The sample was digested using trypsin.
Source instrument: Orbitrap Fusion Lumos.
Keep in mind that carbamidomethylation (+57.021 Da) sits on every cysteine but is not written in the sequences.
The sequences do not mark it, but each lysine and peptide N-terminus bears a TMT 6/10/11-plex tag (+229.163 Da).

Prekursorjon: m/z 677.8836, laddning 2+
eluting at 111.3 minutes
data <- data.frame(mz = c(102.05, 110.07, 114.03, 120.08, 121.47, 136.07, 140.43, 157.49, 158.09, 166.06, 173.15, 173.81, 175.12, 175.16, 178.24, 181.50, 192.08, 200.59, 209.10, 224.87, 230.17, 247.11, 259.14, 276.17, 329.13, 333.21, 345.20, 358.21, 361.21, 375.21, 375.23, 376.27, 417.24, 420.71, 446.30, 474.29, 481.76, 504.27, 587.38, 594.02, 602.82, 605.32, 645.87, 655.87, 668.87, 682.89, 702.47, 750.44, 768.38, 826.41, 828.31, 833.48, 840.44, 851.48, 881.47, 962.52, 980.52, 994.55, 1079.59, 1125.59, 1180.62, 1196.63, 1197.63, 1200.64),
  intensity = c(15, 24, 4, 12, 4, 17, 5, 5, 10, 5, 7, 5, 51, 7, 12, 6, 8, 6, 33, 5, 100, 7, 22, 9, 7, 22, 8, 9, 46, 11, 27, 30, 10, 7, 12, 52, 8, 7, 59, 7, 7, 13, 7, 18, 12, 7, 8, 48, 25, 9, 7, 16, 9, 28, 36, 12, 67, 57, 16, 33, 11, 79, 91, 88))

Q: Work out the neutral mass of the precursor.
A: 1353.753 Da, the result of (m/z minus 1.00728) times 2.

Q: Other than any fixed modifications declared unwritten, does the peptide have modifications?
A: None to report.

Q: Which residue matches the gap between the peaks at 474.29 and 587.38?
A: Gap 113.09: leucine or isoleucine (L/I), residue mass 113.08.

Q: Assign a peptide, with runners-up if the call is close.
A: MLLYTEVTR, 99%

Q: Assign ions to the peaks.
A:
imm(E)	102.05
imm(Y)	136.07
y1-NH3	158.09
y1	175.12
cleaved tag	230.17
y2-NH3	259.14
y2	276.17
a1	333.21
y3-NH3	358.21
b1	361.21
y3	375.23
a2	446.30
b2	474.29
y4	504.27
b3	587.38
y5	605.32
parent-H2O(2+)	668.87
b4	750.44
y6	768.38
b5-H2O	833.48
b5	851.48
y7	881.47
b6-H2O	962.52
b6	980.52
y8	994.55
b7	1079.59

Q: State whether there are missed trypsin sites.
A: Zero.

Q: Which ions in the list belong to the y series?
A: y1, y2, y3, y4, y5, y6, y7 and y8.

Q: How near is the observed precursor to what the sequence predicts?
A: Against the calculated m/z of 677.8837, the error is -0.2 ppm.